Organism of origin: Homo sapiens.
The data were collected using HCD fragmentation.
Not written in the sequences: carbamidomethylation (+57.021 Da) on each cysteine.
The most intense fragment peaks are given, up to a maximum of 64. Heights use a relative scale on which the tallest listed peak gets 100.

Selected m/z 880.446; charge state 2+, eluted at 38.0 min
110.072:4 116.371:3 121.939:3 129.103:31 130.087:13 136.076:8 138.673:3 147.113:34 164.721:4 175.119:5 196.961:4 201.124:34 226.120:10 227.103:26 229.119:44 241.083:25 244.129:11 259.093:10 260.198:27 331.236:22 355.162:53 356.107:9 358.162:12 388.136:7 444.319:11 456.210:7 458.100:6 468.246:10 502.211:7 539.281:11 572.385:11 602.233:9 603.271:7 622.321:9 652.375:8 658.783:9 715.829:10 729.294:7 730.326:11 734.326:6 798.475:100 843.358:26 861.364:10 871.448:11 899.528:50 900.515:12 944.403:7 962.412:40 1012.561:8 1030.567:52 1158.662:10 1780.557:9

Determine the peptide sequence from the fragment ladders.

From precursor m/z 880.446 and charge 2+, the neutral mass comes to 1758.877 Da.

For the y series, read from the C-terminus and start from water plus a proton (19.018):
y1 147.113: +128.095 = K
y2 260.198: +113.085 = L/I
y3 331.236: +71.038 = A
y4 444.319: +113.083 = L/I
y5 572.385: +128.066 = Q
y7 798.475: +226.090 = a gap (could be E + P, in either order)
y8 899.528: +101.053 = T
y9 1030.567: +131.039 = M
y10 1158.662: +128.095 = K
From the last y ion to the whole peptide (MH+): 601.22 = a gap that this step does not resolve

We read the b series from the N-terminus, starting from a proton (1.007):
b2 229.119: +228.112 = a gap (could be D + L/I, or E + V, or M + P, in either order)
b3 358.162: +129.043 = E
b5 602.233: +244.071 = a gap (could be D + E, or M(+15.99) + P, in either order)
b6 730.326: +128.093 = K
b7 861.364: +131.038 = M
b8 962.412: +101.048 = T

The steps fix [gap 228.112]E[gap 244.071]KMT[gap 226.090]QLALK, where a mass stands for residues that they leave open. Mass does not tell L from I, so L stands for either.

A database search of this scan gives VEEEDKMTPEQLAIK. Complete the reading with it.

The gap of 228.112 is VE, calculated 228.111.
The gap of 244.071 is ED, calculated 244.070.
The gap of 226.090 is PE, calculated 226.095.
The peptide's calculated mass is 1758.871 Da.

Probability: 99%
Annotated peaks: 129.103 = y1-18, 130.087 = y1-17, 147.113 = y1, 201.124 = a2, 227.103 = internal-PE, 229.119 = b2, 241.083 = internal-EE-18, 244.129 = internal-DK, 259.093 = internal-EE, 260.198 = y2, 331.236 = y3, 355.162 = internal-PEQ, 358.162 = b3, 388.136 = internal-EEE, 444.319 = y4, 456.210 = internal-TPEQ, 468.246 = internal-PEQL, 539.281 = internal-PEQLA, 572.385 = y5, 602.233 = b5, 658.783 = b11(2+), 730.326 = b6, 798.475 = y7, 843.358 = b7-18, 861.364 = b7, 871.448 = prec-18(2+), 899.528 = y8, 944.403 = b8-18, 962.412 = b8, 1012.561 = y9-18, 1030.567 = y9, 1158.662 = y10